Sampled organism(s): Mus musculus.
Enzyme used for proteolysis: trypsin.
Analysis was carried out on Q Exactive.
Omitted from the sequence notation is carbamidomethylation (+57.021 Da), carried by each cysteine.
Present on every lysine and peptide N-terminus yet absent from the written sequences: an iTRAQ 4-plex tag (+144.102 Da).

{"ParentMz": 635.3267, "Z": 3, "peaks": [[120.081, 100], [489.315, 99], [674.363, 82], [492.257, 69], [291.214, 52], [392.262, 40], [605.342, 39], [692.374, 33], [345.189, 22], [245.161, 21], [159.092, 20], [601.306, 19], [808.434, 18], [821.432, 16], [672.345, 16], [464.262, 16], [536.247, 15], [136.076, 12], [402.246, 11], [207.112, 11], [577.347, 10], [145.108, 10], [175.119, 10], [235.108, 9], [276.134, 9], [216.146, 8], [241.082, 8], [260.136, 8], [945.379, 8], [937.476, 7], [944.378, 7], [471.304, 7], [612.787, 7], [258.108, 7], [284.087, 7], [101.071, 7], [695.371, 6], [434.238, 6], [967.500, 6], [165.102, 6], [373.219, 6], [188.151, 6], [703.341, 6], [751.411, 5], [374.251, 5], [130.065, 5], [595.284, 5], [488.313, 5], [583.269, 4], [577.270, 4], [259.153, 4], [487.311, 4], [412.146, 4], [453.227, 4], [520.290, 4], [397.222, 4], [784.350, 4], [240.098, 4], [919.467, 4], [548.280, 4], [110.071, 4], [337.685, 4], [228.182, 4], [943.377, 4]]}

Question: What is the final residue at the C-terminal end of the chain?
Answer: K, that is, lysine.

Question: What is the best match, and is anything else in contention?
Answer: AEFLSFQEGDFPTK (prob. 99%)

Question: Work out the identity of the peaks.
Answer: 101.071 Imm-Q; 120.081 Imm-F; 145.108 tag ion; 188.151 a1; 207.112 int(SF-CO); 216.146 b1; 235.108 int(SF); 240.098 int(QE-H2O); 245.161 y3^2; 258.108 int(QE); 276.134 int(FQ); 291.214 y1; 345.189 b2; 374.251 y2-H2O; 392.262 y2; 464.262 a3; 471.304 y3-H2O; 489.315 y3; 492.257 b3; 577.347 a4; 605.342 b4; 674.363 b5-H2O; 692.374 b5; 751.411 y5; 808.434 y6; 821.432 b6-H2O; 919.467 y7-H2O; 937.476 y7; 967.500 b7

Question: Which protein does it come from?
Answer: Acrosin-binding protein (Acrbp, Q3V140), residues 459 to 472.

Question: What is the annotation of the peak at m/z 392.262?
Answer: The peak at m/z 392.262 comes from y2, that is, the last 2 residues (TK), charge 1+.